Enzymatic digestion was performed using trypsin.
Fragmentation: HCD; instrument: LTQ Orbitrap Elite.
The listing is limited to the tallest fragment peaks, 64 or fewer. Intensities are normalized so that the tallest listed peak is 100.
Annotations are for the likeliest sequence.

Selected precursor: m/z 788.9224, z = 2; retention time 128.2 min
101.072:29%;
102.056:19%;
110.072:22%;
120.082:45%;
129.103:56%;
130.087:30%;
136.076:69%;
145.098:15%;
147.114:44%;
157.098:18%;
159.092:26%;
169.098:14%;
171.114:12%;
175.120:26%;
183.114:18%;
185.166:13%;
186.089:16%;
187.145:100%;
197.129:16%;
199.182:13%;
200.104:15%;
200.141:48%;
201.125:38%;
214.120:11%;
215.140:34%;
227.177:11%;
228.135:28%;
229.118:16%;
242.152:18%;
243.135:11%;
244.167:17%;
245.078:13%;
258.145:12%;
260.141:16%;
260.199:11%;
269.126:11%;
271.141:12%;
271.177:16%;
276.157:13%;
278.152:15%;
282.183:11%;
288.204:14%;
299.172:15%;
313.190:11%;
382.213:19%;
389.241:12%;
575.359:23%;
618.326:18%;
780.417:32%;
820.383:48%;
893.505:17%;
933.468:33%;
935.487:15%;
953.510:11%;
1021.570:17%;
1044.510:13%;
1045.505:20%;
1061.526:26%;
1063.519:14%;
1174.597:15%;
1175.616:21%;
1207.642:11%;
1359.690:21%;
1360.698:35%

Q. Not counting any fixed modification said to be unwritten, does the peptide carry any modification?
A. None to report.

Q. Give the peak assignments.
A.
* 136.076 = Y immonium
* 129.103 = a2
* 147.114 = y1
* 780.417 = y6
* 130.087 = y1-NH3
* 101.072 = Q immonium
* 159.092 = W immonium
* 102.056 = E immonium
* 157.098 = b2
* 893.505 = y7
* 1021.570 = y8
* 276.157 = y2
* 389.241 = y3
* 258.145 = y2-H2O
* 271.141 = GVN internal
* 1207.642 = y9

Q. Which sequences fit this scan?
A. VGVNWQIYEVIEK
Probability: 90%
Likely co-fragmented peptide: TIGGALQISDNSELR/2 at m/z 787.42, with y1 175.120, b2 215.140, y2 288.204, y5 618.326, y7 820.383, y8 933.468, y9 1061.526, y13 1359.690